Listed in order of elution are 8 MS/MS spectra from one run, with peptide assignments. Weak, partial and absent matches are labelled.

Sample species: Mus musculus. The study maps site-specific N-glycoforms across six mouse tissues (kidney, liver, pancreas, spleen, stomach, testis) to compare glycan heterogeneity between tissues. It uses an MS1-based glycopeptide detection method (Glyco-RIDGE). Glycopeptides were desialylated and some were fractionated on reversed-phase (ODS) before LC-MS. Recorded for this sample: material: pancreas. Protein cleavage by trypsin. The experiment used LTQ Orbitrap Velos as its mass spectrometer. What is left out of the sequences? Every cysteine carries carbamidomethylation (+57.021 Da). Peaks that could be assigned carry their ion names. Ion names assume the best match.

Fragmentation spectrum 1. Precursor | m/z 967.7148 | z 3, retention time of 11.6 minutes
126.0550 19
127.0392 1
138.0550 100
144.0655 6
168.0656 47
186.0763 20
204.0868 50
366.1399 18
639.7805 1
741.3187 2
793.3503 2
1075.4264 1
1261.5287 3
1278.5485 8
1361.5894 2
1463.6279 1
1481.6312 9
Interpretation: no reliable match

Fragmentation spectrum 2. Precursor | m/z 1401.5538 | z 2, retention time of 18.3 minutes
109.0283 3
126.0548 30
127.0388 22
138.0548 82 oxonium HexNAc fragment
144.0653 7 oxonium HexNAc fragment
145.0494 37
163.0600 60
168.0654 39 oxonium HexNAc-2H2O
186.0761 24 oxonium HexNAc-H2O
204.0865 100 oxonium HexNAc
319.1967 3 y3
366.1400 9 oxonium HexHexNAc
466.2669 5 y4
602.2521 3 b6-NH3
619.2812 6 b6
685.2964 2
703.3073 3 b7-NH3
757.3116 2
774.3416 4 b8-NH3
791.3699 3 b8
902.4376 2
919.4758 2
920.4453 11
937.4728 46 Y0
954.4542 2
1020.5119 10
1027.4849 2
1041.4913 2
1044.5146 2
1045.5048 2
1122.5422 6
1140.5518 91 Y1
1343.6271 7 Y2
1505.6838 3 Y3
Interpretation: VSNGN[Glycan:HexNAc2Hex9]FTAK
Match probability: 0.90
Monoisotopic mass: 2801.1007 Da | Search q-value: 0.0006 | Organism: Mus musculus

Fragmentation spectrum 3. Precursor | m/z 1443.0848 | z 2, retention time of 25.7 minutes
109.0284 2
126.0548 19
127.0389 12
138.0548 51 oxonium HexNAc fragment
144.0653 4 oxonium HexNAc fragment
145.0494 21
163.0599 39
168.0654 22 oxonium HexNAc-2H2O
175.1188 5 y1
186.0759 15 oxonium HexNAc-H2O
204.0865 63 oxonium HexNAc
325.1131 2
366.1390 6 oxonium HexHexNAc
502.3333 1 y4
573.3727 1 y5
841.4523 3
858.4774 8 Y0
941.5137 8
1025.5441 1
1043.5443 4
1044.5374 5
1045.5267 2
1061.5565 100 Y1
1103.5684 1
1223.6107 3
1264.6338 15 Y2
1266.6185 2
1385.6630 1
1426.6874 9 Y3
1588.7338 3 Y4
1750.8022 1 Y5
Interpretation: NGN[Glycan:HexNAc2Hex10]ATLLR
Match probability: 0.90
Monoisotopic mass: 2884.1589 Da | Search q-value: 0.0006

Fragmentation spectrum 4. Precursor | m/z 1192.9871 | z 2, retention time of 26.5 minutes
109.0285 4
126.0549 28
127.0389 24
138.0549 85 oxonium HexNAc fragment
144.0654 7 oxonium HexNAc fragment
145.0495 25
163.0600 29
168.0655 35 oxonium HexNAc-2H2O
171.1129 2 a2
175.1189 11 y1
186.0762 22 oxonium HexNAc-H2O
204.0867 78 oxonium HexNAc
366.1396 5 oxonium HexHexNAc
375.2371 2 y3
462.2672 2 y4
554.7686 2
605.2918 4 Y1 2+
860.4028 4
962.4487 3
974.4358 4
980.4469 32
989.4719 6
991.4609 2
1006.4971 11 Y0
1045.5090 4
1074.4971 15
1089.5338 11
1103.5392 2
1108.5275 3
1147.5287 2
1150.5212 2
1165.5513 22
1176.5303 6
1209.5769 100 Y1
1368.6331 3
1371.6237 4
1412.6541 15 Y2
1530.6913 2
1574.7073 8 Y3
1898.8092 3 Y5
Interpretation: TPMTN[Glycan:HexNAc2Hex6]SSIR
Match probability: 0.90
Monoisotopic mass: 2383.9670 Da | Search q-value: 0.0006 | Organism: Mus musculus

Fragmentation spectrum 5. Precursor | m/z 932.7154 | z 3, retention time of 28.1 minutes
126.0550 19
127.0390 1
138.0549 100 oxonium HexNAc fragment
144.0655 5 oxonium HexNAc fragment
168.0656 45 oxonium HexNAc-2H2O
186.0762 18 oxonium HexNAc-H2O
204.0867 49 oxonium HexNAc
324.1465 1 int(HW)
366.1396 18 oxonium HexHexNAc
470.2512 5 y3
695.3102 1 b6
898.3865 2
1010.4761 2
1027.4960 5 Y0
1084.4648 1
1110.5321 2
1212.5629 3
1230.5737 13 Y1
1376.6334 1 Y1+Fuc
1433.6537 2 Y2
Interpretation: EN[Glycan:HexNAc4Hex5Fuc1]NSIHWK
Match probability: 0.90
Monoisotopic mass: 2795.1278 Da | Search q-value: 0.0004

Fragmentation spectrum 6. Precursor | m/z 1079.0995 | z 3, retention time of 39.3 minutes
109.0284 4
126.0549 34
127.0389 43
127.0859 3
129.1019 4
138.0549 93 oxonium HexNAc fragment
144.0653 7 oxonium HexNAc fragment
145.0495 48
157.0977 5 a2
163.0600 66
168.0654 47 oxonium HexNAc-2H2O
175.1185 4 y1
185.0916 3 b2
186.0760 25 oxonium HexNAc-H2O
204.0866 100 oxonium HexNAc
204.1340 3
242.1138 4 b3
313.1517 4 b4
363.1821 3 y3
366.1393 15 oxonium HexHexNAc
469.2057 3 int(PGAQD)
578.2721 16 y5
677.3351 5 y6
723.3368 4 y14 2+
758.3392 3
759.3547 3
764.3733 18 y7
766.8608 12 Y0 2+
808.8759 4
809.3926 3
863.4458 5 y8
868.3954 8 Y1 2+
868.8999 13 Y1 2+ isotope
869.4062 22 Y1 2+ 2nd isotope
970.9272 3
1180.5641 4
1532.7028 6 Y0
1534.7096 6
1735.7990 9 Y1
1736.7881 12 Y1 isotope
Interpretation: SPGAQDN[Glycan:HexNAc2Hex8]VSVSQGMR
Match probability: 0.90
Monoisotopic mass: 3234.2862 Da | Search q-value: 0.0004 | Organism: Mus musculus

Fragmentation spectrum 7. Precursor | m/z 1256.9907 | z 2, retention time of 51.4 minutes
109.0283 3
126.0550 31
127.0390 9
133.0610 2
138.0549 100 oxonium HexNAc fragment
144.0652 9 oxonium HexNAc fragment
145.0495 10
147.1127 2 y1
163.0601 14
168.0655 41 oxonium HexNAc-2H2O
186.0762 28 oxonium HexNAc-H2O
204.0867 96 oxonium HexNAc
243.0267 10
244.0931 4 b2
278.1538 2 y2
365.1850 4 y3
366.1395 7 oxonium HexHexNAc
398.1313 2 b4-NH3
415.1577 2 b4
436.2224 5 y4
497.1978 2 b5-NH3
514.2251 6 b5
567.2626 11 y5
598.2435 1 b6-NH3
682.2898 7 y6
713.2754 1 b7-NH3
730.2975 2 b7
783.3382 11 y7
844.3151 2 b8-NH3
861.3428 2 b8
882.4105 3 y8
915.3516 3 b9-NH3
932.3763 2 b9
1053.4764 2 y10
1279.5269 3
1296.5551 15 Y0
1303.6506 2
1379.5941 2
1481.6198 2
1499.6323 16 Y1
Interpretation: DQGN[Glycan:HexNAc2Hex5]VTDMASMK
Match probability: 0.90
Monoisotopic mass: 2511.9715 Da | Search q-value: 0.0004 | Organism: Mus musculus

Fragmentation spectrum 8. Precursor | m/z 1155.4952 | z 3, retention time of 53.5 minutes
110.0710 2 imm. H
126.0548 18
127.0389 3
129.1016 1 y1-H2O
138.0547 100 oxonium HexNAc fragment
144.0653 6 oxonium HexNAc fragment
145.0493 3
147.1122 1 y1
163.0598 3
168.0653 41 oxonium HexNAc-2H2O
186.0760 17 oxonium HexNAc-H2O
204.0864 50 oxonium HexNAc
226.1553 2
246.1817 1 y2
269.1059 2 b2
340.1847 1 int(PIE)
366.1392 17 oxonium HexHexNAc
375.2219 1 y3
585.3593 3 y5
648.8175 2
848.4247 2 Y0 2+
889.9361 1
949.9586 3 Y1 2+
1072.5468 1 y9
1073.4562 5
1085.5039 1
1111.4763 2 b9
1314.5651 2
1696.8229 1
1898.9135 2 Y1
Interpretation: HMQNLTEEQPIEVK carrying about 1769 Da of N-glycan of unsettled composition
Match probability: 0.90